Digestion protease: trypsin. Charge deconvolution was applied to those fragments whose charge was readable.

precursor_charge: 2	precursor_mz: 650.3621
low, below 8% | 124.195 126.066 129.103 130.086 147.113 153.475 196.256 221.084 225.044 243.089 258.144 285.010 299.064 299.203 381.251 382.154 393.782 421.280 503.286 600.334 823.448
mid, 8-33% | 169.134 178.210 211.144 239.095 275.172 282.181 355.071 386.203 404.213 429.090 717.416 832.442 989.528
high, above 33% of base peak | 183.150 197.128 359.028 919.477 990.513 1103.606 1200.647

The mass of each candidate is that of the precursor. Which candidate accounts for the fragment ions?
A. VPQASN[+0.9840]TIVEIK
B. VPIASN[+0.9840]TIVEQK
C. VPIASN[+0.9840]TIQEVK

Candidate B: VPIASN[+0.9840]TIVEQK. The number of matched b and y ions is 4 for A, 12 for B and 10 for C.

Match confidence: almost certain
Peaks accounted for: 129.103 (y1-H2O) | 130.086 (y1-NH3) | 147.113 (y1) | 169.134 (a2) | 183.150 (PI-CO internal) | 197.128 (b2) | 211.144 (PI internal) | 258.144 (y2-NH3) | 275.172 (y2) | 282.181 (PIA internal) | 381.251 (b4) | 386.203 (y3-H2O) | 404.213 (y3) | 503.286 (y4) | 717.416 (y6) | 832.442 (y7) | 919.477 (y8) | 990.513 (y9) | 1103.606 (y10) | 1200.647 (y11)